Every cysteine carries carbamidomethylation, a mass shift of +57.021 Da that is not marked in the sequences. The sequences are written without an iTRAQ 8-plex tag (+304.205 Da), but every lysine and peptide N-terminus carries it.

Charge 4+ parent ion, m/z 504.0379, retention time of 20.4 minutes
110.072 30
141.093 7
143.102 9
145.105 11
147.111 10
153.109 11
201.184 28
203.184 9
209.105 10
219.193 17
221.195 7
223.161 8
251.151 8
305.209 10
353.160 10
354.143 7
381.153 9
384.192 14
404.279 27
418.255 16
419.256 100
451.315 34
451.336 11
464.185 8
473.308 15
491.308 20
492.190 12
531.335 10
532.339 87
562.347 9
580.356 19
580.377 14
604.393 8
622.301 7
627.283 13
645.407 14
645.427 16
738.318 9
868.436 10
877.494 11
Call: VSLSGEVDTGAIEK (high, 90%)
PTMs: only the fixed ones; Molecular formula: C73[13C]14H149N21[15N]2O30; Calculated mass: 2012.1251 Da; Precursor error: -1.3 ppm; Bonds covered: 6 of 13; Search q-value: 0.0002; Residues whose order the peaks leave open: S4-E6, V7-I12
Peaks accounted for: {"tag ion": 305.209, "b1": 404.279, "y1": 451.315, "b2": 491.308, "y2-H2O": 562.347, "y2": 580.356, "b3": 604.393, "b6": 877.494}

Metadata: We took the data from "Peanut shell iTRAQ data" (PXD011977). The biological source of the sample is Arachis hypogaea. Sample conditions: run type: fraction series; material: shell; extract: high-pH reversed-phase peptide fraction; itraq channels: mixed treatment conditions. Protein digestion was performed with trypsin. Analysis was carried out on TripleTOF 5600.